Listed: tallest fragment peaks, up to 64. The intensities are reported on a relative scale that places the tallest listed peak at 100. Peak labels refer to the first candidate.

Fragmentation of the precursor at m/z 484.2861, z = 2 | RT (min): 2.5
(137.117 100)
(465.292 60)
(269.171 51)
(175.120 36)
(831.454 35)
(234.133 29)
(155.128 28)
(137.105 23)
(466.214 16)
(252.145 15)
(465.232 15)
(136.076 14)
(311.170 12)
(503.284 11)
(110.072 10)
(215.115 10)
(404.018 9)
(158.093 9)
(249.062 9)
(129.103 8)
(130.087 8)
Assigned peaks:
ion	m/z
y(1)	155.13
y(2)	269.17
y(4)	465.29
y(7)	831.45
b(2)	252.15
b(4)	503.28
y(1)-H2O	137.12
b(2)-H2O	234.13
int. PVN	311.17
Proposed sequence: K(+8)DK(+8)DPVNK(+8)
Confidence: 99%
Mods: a heavy SILAC label on K1, a heavy SILAC label on K3 and a heavy SILAC label on K8 | Elemental formula: C22[13C]18H70N6[15N]6O14 | Precursor error: +1.7 ppm | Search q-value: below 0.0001 | Taxon: Homo sapiens | Residues the ladder does not order: K3-D4, P5-V6

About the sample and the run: The sample was obtained from Homo sapiens. The sample: strain: HEK293T; material: nuclear extract pull-down; extract: mononucleosome pull-down, in-gel digest; bait: H2AK119ub1 mononucleosome and unmodified H2A mononucleosome mixed. Proteolytic enzyme: trypsin. Fragmentation: HCD; instrument: Q Exactive.